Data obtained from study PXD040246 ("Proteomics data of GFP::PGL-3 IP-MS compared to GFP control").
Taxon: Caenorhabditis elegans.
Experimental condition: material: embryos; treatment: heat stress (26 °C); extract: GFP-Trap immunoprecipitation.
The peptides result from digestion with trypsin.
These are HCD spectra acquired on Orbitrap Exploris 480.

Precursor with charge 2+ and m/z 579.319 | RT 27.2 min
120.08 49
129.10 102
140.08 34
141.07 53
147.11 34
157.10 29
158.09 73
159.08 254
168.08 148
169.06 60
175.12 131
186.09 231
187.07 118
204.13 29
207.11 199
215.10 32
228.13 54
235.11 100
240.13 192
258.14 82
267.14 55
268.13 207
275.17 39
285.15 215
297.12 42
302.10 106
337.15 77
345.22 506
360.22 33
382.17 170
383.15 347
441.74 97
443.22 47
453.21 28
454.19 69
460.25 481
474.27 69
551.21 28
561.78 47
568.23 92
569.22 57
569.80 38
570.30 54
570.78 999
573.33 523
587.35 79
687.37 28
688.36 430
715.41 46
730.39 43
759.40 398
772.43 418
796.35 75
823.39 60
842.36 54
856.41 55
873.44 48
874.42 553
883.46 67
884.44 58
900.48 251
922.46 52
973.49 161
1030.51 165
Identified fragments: 345.22 y(3)+, 772.43 y(7)+, 159.08 b(2)+, 900.48 y(8)+, 285.15 GVQ internal, 240.13 b(3)-H2O+, 175.12 y(1)+, 441.74 y(8)-H2O++, 258.14 b(3)+, 587.35 y(5)+, 158.09 y(1)-NH3+, 474.27 y(4)+, 883.46 y(8)-NH3+, 141.07 b(2)-H2O+, 443.22 b(5)+, 715.41 y(6)+
Top hit: TGVQGQLEGIR, probability 0.99
Formula: C48H84N16O17
Intensity explained: 27%
Backbone bonds with an ion: 8 of 10
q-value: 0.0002
Precursor neutral mass: 1156.623 Da
Order taken from the database: T1-G2, G9-I10